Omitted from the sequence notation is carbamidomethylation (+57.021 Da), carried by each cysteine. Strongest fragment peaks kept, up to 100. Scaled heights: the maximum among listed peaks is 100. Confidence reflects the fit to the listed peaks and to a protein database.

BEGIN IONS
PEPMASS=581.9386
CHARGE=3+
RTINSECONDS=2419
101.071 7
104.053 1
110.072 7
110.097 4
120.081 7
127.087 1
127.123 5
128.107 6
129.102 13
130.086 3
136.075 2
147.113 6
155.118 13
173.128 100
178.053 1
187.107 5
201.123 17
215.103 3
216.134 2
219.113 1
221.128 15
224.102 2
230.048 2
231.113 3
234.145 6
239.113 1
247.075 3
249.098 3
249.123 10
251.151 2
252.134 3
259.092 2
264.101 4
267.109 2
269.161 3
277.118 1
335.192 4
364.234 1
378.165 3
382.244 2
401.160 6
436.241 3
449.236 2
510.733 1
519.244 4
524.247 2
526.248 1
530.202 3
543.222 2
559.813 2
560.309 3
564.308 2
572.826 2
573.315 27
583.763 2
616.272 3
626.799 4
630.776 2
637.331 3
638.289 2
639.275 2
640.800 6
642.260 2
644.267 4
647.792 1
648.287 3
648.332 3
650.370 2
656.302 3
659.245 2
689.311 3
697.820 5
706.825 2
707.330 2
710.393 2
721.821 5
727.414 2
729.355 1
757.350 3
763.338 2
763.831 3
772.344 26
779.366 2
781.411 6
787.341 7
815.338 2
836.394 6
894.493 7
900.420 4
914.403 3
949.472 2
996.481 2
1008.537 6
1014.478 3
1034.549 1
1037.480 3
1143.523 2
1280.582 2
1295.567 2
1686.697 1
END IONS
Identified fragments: 264.101 is y2 +NM | 401.160 is y3 +H | 530.202 is y4 +E | 659.245 is y5 +E | 787.341 is y6 +K | 900.420 is y7 +I | 1037.480 is y8 +H | 519.244 is y8++ | 583.763 is y9++ +E | 1295.567 is y10 +E | 648.287 is y10++ | 721.821 is y11++ +F | 772.344 is y12++ +T | 201.123 is b2 +TV | 449.236 is b4 +TF | 707.330 is b6 +EE | 247.075 is y2-NH3 | 510.733 is y8-NH3++ | 763.338 is y12-H2O++ | 763.831 is y12-NH3++ | 689.311 is b6-H2O | 173.128 is a2 | 221.128 is int. TF-CO | 231.113 is int. TF-H2O | 239.113 is int. EH-CO | 249.098 is int. EH-H2O | 249.123 is int. TF | 251.151 is int. HI | 259.092 is int. EE | 267.109 is int. EH | 277.118 is int. FE | 378.165 is int. TFE | 524.247 is int. KEEH | 543.222 is int. FEEH | 104.053 is imm(M) | 110.072 is imm(H) | 120.081 is imm(F)
First choice: TVTFEEHIKEEHNM (0.99)
Mods: none
Formula: C75H114N20O26S
Error: +0.3 ppm
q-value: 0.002

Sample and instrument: The specimen is from Sus scrofa domesticus. Conditions of this sample: material: cerebellar synaptosome AMPA receptor complexes; treatment: GluA4 nanobody (Nb74) pull-down. Protein digestion was performed with trypsin. Instrument = Q Exactive Plus; fragmentation = HCD.